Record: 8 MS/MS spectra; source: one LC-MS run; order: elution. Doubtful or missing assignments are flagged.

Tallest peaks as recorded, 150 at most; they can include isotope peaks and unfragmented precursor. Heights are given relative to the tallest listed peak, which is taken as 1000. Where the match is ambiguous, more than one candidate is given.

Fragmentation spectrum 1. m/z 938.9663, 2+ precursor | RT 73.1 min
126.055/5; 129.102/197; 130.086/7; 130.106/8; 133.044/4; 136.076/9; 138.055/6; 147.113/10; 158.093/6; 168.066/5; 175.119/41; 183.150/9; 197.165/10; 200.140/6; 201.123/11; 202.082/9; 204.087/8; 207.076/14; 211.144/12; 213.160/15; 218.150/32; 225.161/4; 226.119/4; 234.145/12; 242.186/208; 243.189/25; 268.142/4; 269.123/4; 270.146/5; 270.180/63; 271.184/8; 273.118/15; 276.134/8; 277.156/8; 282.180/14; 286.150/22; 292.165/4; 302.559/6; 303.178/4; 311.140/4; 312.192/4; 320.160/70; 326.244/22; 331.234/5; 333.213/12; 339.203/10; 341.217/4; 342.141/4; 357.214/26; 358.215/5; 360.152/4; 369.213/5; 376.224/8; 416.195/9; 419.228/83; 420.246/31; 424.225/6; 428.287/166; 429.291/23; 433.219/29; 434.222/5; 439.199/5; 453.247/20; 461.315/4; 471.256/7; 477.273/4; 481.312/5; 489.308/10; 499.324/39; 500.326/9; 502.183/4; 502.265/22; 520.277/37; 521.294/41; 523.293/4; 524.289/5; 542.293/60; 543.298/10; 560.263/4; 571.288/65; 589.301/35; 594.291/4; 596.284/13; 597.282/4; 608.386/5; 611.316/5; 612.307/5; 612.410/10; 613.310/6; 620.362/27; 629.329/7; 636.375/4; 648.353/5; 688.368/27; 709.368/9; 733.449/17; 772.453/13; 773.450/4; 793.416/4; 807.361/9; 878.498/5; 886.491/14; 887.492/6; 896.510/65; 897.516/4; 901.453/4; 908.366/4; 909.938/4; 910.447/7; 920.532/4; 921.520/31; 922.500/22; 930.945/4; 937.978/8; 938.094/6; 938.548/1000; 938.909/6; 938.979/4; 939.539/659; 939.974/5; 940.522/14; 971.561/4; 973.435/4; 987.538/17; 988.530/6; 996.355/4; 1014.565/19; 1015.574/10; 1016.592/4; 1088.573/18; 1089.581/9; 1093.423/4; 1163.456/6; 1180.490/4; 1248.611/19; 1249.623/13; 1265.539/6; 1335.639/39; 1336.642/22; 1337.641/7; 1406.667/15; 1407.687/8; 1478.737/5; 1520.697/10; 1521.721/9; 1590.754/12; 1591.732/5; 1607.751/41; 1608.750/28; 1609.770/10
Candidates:
- (+57.02)-VISNASC(+57.02)TTNC(+57.02)LAPLAK - likely
Assignments: a1+ (129.102); y1-NH3+ (130.086); a1+ iso1 (130.106); imm. C(cam) (133.044); y1+ (147.113); int. PL-CO (183.150); y2-H2O+ (200.140); y2-NH3+ (201.123); int. SN (202.082); int. PL (211.144); y2+ (218.150); a2+ (242.186); a2+ iso1 (243.189); b2+ (270.180); b2+ iso1 (271.184); int. SNA (273.118); int. LAP (282.180); y3+ (331.234); b3-H2O+ (339.203); b3+ (357.214); b3+ iso1 (358.215); int. SNAS (360.152); y4+ (428.287); y4+ iso1 (429.291); b4-H2O+ (453.247); b4+ (471.256); y5+ (499.324); y5+ iso1 (500.326); b5-H2O+ (524.289); b5+ (542.293); b5+ iso1 (543.298); b6-H2O+ (611.316); b6-NH3+ (612.307); y6+ (612.410); b6+ (629.329); y7+ (772.453); y7+ iso1 (773.450); y8+ (886.491); y8+ iso1 (887.492); b9-H2O+ (973.435); y9+ (987.538); y10+ (1088.573); y10+ iso1 (1089.581); y11+ (1248.611); y11+ iso1 (1249.623); b11+ (1265.539); y12+ (1335.639); y12+ iso1 (1336.642); y12+ iso2 (1337.641); y13+ (1406.667); y14+ (1520.697); y15-NH3+ (1590.754); y15+ (1607.751); y15+ iso1 (1608.750)

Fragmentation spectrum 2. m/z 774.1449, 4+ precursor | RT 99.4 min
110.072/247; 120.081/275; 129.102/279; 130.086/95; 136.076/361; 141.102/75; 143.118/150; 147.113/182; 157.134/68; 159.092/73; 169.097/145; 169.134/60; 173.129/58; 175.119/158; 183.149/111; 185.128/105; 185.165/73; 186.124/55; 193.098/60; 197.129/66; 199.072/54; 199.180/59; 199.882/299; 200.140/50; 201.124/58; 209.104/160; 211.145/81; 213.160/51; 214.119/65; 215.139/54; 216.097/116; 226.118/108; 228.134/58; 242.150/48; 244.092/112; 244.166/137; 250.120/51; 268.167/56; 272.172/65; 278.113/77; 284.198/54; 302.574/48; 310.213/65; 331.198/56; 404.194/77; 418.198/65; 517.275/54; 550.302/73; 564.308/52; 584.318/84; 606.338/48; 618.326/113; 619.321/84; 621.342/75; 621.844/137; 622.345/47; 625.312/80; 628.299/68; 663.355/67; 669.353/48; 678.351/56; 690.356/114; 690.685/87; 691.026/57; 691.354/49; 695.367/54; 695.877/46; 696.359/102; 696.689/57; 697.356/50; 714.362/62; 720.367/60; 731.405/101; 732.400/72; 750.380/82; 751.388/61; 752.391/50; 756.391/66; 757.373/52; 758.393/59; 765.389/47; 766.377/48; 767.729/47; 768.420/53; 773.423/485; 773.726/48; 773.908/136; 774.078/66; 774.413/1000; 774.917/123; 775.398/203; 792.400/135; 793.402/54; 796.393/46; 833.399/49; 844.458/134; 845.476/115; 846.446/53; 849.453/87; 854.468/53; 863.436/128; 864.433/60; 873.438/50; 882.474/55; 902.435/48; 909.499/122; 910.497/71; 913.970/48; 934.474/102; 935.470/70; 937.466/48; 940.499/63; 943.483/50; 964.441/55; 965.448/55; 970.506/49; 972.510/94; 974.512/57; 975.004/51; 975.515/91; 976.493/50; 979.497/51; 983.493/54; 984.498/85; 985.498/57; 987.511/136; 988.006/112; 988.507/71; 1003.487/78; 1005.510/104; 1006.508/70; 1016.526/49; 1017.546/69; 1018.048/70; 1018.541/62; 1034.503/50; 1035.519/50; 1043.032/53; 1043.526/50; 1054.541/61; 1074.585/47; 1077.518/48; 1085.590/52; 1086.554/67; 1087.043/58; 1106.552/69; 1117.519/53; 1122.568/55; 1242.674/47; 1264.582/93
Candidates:
- HALLEADVASHQDRIESITAAANQFVER with an M+2 precursor - near certain
Assignments: imm. H (110.072); imm. F (120.081); y1+ (175.119); b2+ (209.104); int. AAA (214.119); y4+ (550.302); b5+ (564.308); b12-NH3++ (628.299); y5+ (678.351); b19+++ (696.359); b19+++ iso1 (696.689); b7+ (750.380); b7+ iso1 (751.388); b7+ iso2 (752.391); y14-NH3++ (766.377); y6+ (792.400); y6+ iso1 (793.402); y15-NH3++ (844.458); b8+ (849.453); y7+ (863.436); y7+ iso1 (864.433); y8+ (934.474); y8+ iso1 (935.470); y17++ (974.512); b18-H2O++ (984.498); y9-H2O+ (987.511); y9-H2O+ iso1 (988.507); y9+ (1005.510); y9+ iso1 (1006.508); y18-NH3++ (1034.503); b19-NH3++ (1035.519); y18++ (1043.032); y18++ iso1 (1043.526); y19-H2O++ (1077.518); y19++ (1086.554); y10+ (1106.552)

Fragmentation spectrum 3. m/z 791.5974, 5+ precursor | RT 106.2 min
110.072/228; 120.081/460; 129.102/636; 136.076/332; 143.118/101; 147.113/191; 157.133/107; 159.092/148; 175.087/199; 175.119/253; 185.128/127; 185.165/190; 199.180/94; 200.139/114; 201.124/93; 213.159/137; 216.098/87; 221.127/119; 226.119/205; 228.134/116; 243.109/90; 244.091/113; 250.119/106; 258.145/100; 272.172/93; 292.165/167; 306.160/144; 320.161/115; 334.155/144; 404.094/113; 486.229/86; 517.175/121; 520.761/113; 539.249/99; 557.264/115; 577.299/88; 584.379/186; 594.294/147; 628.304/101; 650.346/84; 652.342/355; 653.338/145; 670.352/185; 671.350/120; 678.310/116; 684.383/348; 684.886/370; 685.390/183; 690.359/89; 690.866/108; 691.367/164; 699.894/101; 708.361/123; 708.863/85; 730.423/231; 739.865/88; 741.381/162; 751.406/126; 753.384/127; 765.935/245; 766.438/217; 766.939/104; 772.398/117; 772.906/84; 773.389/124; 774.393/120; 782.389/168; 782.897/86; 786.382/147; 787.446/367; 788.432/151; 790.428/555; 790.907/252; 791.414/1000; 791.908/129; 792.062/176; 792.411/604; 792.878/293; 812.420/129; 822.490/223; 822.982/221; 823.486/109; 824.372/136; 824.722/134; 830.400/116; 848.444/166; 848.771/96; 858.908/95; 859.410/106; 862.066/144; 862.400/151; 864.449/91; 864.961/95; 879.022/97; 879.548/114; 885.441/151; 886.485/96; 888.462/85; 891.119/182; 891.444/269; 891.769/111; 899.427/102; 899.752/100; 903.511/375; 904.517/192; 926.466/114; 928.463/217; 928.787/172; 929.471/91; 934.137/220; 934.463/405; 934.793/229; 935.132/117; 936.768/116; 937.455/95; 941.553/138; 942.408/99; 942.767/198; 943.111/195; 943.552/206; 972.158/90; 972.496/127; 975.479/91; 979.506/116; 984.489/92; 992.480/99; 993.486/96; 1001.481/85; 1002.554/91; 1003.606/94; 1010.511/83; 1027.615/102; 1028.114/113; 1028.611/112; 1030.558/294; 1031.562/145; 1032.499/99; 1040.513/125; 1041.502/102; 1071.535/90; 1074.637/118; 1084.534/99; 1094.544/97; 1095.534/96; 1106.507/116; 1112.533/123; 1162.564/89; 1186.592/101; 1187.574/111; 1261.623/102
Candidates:
- DKGNAALAANNLEEAVNHYTEAIKLDGQNHVLYSNR with an M+1 precursor - near certain
Assignments: imm. H (110.072); imm. Y (136.076); y1+ (175.119); b2-H2O+ (226.119); int. GNA (243.109); b5+ (486.229); b11++ (520.761); y4+ (539.249); b6+ (557.264); b12++ (577.299); y10++ (594.294); y5+ (652.342); b7+ (670.352); b7+ iso1 (671.350); y12++ (708.361); y12++ iso1 (708.863); b8+ (741.381); y6+ (751.406); y19+++ (753.384); y13++ (772.398); y13++ iso1 (772.906); b16-H2O++ (782.389); b16-H2O++ iso1 (782.897); b9+ (812.420); y15++ (864.449); y7+ (888.462); y23+++ (891.119); b10+ (926.466); y24+++ (934.137); y24+++ iso1 (934.463); y24+++ iso2 (934.793); y24+++ iso3 (935.132); y17++ (979.506); b28+++ (984.489); b11+ (1040.513); y28+++ (1071.535); y20++ (1186.592); y10+ (1187.574)

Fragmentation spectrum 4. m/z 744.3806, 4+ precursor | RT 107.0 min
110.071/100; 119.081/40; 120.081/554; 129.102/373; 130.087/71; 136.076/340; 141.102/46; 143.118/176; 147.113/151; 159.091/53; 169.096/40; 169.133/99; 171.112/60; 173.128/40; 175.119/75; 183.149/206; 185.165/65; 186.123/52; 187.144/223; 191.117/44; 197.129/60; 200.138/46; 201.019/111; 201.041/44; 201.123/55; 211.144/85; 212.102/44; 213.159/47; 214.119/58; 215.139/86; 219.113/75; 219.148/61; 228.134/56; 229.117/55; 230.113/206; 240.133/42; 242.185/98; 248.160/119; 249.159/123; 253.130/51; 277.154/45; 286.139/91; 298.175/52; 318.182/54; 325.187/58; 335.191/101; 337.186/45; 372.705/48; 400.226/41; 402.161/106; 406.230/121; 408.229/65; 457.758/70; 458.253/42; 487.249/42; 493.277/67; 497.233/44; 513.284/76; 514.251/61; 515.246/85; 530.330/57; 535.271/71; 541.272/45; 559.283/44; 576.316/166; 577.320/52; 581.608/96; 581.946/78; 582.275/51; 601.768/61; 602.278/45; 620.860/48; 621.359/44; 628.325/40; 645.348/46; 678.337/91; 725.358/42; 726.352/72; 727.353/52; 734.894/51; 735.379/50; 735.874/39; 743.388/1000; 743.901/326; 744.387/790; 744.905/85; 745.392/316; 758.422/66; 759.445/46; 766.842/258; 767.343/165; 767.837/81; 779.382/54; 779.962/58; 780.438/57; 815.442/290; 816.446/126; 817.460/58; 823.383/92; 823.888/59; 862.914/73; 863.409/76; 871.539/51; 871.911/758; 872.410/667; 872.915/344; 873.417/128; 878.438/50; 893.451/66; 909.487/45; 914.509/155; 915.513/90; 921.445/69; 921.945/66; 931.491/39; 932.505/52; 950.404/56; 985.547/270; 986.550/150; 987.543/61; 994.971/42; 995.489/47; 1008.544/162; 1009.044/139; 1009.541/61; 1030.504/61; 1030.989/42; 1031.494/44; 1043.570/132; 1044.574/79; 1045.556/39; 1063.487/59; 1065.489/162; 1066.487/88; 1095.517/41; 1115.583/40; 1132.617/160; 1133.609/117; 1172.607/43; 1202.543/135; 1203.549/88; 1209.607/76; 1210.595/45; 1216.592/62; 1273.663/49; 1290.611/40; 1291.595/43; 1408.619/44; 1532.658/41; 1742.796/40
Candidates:
- KIGYNPAAVAFVPISGWHGDNMLEASTK with an M+1 precursor - near certain
Assignments: imm. H (110.071); imm. F (120.081); y1-H2O+ (129.102); y1-NH3+ (130.087); imm. Y (136.076); b3-H2O++ (141.102); int. IG-CO (143.118); y1+ (147.113); imm. W (159.091); int. PA (169.096); int. VP-CO (169.133); int. IG (171.112); int. IS-CO (173.128); int. PI-CO (183.149); int. AF-CO (191.117); int. VP (197.129); int. IS (201.123); int. PI (211.144); int. NP (212.102); int. AF (219.113); int. PAA (240.133); b2+ (242.185); y2+ (248.160); int. PIS (298.175); int. VAF (318.182); y3+ (335.191); b6++ (337.186); b7++ (372.705); y4+ (406.230); b8++ (408.229); b9++ (457.758); b10++ (493.277); y5+ (535.271); b5-NH3+ (559.283); b5+ (576.316); b5+ iso1 (577.320); y16+++ (581.608); y16+++ iso1 (581.946); y16+++ iso2 (582.275); int. PISGWH (678.337); y14++ (766.842); y14++ iso1 (767.343); b8+ (815.442); b8+ iso1 (816.446); y15++ (823.383); y15++ iso1 (823.888); y16-H2O++ (862.914); y16-H2O++ iso1 (863.409); y16++ (871.911); y16++ iso1 (872.410); y16++ iso2 (872.915); y16++ iso3 (873.417); b9+ (914.509); b9+ iso1 (915.513); y17++ (921.445); y17++ iso1 (921.945); b10+ (985.547); b10+ iso1 (986.550); y18++ (994.971); y19++ (1030.504); y10+ (1065.489); y10+ iso1 (1066.487); b11-NH3+ (1115.583); b11+ (1132.617); y11+ (1202.543); y11+ iso1 (1203.549); y16+ (1742.796)

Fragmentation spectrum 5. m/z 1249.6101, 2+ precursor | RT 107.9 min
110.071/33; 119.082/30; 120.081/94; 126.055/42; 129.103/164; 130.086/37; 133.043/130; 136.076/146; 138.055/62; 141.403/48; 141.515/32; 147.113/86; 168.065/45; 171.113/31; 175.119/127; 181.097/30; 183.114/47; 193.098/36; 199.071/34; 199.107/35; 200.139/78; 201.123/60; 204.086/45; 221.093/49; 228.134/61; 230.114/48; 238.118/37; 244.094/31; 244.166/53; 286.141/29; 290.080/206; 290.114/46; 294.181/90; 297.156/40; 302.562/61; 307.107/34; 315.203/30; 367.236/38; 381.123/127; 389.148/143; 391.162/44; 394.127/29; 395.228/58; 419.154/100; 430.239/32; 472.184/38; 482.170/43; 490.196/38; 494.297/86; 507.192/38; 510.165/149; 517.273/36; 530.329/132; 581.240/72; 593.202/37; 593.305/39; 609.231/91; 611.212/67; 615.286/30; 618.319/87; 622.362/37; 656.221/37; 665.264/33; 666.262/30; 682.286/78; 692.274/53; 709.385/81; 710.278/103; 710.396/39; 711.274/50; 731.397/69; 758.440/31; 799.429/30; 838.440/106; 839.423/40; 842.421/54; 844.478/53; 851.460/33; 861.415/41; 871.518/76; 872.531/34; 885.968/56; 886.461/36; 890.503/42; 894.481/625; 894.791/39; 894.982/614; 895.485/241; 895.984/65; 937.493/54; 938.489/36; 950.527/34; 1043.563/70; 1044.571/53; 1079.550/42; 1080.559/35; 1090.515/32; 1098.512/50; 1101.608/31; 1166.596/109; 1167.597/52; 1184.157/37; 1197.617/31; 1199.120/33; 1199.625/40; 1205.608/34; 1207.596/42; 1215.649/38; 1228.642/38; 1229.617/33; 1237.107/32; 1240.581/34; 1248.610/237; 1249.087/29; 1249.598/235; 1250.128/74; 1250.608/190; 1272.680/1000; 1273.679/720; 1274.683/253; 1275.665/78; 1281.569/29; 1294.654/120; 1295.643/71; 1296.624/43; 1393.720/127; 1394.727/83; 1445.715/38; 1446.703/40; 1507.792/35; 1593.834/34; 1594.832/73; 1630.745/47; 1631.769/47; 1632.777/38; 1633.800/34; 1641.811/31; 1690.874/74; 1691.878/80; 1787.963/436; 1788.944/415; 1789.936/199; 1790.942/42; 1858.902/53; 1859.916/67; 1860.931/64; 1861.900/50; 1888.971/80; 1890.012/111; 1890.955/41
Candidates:
- GYC(+57.02)EVTPPSIVQTQVEGGSTLFK with an M+1 precursor - very likely
Assignments: imm. F (120.081); y1-H2O+ (129.103); y1-NH3+ (130.086); imm. C(cam) (133.043); imm. Y (136.076); y1+ (147.113); a2+ (193.098); b2+ (221.093); int. VEG (286.141); y2+ (294.181); b3+ (381.123); int. C(+57.02)EV (389.148); int. VTPP (395.228); a4+ (482.170); int. C(+57.02)EVT (490.196); int. PPSIV (494.297); b4+ (510.165); a5+ (581.240); b5+ (609.231); a6+ (682.286); b6-H2O+ (692.274); y7+ (709.385); b6+ (710.278); y8+ (838.440); y17-NH3++ (885.968); y17-NH3++ iso1 (886.461); y17++ (894.481); y17++ iso1 (894.982); y17++ iso2 (895.485); y17++ iso3 (895.984); y9+ (937.493); y9+ iso1 (938.489); y11+ (1166.596); y11+ iso1 (1167.597); precursor-NH3++ (1240.581); y12+ (1294.654); y13+ (1393.720); y13+ iso1 (1394.727); y15+ (1593.834); y15+ iso1 (1594.832); b15-H2O+ (1641.811); y16+ (1690.874); y16+ iso1 (1691.878); y17+ (1787.963); y18+ (1888.971)

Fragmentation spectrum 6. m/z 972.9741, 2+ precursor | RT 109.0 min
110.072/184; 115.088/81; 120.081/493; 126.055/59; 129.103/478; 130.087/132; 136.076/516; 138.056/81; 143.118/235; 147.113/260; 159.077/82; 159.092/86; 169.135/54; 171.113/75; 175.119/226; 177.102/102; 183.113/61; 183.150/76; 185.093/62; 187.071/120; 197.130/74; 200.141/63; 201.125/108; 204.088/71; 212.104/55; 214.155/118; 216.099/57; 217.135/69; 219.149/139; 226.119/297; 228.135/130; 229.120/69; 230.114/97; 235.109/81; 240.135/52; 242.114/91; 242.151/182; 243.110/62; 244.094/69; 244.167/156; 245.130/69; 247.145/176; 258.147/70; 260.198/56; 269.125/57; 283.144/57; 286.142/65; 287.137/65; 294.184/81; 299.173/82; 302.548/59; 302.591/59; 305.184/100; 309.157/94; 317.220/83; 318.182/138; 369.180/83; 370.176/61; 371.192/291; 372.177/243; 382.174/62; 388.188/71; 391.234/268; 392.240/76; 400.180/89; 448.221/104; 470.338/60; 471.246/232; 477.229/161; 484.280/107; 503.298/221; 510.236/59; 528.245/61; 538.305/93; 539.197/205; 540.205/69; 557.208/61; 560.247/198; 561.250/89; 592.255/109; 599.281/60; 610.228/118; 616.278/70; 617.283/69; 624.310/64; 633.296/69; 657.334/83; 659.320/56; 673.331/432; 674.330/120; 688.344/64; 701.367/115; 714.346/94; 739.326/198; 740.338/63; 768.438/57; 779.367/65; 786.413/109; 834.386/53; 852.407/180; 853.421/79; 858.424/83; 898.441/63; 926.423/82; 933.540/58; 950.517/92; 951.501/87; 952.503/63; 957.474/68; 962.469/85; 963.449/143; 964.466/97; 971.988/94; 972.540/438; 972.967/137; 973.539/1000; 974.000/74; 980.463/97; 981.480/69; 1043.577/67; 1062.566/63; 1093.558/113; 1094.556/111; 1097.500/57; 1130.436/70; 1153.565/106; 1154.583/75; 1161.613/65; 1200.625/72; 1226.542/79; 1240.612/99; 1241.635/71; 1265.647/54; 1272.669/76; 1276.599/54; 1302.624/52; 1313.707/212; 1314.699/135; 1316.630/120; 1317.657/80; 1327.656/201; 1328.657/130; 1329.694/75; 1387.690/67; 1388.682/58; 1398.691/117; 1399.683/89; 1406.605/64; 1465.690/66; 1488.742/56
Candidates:
- GTTGTQASFLQLFDGDGTK with an M+1 precursor - near certain
Assignments: imm. F (120.081); y1-H2O+ (129.103); y1-NH3+ (130.087); y1+ (147.113); b2+ (159.077); b3-H2O+ (242.114); int. GTQ-H2O (269.125); int. GTQ (287.137); y3+ (305.184); b5-H2O+ (400.180); y5+ (477.229); b6-H2O+ (528.245); y6+ (592.255); b7-H2O+ (599.281); y7+ (739.326); y8-H2O+ (834.386); y8+ (852.407); y9-H2O+ (962.469); precursor-H2O++ (963.449); b10+ (964.466); y9+ (980.463); y10+ (1093.558); y10+ iso1 (1094.556); y11+ (1240.612); y12+ (1327.656); y12+ iso1 (1328.657); y13+ (1398.691); y13+ iso1 (1399.683)

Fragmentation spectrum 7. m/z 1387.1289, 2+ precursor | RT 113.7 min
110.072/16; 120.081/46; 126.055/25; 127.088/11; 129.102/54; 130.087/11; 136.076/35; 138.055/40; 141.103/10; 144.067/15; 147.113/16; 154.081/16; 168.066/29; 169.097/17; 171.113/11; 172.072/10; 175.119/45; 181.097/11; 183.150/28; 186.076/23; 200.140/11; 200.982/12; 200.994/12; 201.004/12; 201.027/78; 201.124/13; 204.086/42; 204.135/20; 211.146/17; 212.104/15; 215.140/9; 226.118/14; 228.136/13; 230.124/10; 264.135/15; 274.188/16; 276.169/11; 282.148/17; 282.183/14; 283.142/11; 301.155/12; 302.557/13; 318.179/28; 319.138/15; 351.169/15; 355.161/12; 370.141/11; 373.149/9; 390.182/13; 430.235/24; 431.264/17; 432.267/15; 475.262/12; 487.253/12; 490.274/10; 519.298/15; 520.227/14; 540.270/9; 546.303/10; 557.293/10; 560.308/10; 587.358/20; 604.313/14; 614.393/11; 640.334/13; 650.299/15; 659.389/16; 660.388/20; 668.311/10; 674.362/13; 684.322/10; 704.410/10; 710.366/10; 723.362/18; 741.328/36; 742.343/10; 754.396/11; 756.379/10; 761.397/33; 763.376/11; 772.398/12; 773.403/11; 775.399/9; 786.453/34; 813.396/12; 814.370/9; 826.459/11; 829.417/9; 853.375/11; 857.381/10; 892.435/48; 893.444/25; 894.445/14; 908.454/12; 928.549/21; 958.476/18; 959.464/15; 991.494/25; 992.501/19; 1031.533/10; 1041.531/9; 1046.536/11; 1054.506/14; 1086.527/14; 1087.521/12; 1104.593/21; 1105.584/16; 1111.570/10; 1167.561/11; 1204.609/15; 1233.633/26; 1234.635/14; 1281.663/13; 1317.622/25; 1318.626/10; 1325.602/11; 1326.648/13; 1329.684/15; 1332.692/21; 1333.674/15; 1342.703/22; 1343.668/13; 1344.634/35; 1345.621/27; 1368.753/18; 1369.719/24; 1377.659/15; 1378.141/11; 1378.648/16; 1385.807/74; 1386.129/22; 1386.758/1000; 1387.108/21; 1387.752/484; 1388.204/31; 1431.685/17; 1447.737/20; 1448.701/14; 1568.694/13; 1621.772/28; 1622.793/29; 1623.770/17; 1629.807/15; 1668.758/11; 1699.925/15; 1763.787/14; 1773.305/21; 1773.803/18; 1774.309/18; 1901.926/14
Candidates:
- NGFAFVEFDDYRDADDAVYELNGK with an M+3 precursor - likely
Assignments: imm. F (120.081); y1-H2O+ (129.102); y1-NH3+ (130.087); imm. Y (136.076); y1+ (147.113); b2+ (172.072); y2+ (204.135); y3-NH3+ (301.155); y3+ (318.179); b3+ (319.138); b4-NH3+ (373.149); b4+ (390.182); y4+ (431.264); b5-NH3+ (520.227); y5+ (560.308); y6+ (723.362); y9-NH3+ (991.494); y9-NH3+ iso1 (992.501)

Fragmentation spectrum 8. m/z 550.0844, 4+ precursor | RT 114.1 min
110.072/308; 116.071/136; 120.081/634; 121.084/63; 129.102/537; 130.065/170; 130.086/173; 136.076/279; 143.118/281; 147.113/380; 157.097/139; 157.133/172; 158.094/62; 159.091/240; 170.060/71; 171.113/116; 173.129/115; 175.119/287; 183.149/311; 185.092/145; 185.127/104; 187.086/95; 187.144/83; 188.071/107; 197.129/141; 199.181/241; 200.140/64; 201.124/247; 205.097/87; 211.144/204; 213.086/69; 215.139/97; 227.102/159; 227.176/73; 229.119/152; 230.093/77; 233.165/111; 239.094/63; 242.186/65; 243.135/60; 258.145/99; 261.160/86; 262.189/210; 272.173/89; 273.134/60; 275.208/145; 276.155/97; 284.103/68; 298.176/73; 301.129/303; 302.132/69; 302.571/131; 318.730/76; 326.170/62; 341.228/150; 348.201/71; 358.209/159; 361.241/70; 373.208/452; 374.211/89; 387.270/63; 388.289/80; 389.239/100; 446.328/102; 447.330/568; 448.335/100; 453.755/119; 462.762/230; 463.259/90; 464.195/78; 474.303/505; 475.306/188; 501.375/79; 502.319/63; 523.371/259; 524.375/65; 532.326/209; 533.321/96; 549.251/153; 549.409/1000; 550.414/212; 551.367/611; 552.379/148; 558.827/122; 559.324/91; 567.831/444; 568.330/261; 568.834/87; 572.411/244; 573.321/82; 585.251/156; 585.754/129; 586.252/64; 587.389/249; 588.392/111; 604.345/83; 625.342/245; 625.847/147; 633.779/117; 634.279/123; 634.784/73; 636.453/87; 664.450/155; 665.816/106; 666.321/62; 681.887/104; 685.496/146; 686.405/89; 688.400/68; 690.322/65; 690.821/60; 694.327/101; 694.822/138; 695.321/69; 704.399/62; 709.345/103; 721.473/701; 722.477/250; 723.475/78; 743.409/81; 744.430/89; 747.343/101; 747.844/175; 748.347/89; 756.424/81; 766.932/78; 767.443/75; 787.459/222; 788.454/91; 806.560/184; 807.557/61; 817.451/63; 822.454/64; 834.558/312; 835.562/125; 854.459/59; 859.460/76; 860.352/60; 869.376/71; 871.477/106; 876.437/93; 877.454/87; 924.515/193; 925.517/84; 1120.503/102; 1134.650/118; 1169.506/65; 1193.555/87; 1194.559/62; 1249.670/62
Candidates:
- ALRPILGLIDPLHTLSLPEK with an M+1 precursor - near certain
Assignments: imm. H (110.072); y1-H2O+ (129.102); y1-NH3+ (130.086); y1+ (147.113); a2+ (157.133); b2+ (185.127); y2-H2O+ (258.145); y2+ (276.155); int. SLP (298.176); int. IDP (326.170); b3+ (341.228); int. PLH (348.201); b7++ (361.241); y3+ (373.208); y3+ iso1 (374.211); y8-H2O++ (453.755); y8++ (462.762); y8++ iso1 (463.259); y10-H2O++ (558.827); y10-H2O++ iso1 (559.324); y10++ (567.831); y10++ iso1 (568.330); y10++ iso2 (568.834); y5+ (573.321); y11++ (625.342); y11++ iso1 (625.847); a6+ (636.453); b6+ (664.450); y12++ (681.887); y6+ (686.405); b7+ (721.473); b7+ iso1 (722.477); b7+ iso2 (723.475); y14++ (766.932); y7+ (787.459); a8+ (806.560); a8+ iso1 (807.557); b8+ (834.558); b8+ iso1 (835.562); y8+ (924.515); y8+ iso1 (925.517); y10+ (1134.650); y11+ (1249.670)

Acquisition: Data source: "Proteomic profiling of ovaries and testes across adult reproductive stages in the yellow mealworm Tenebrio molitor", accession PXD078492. Sampled organism(s): Tenebrio molitor. Recorded for this sample: material: ovary; time: 1 days post-eclosion. The protease used was trypsin. Peptides were fragmented with HCD and the spectra were recorded on Q Exactive HF.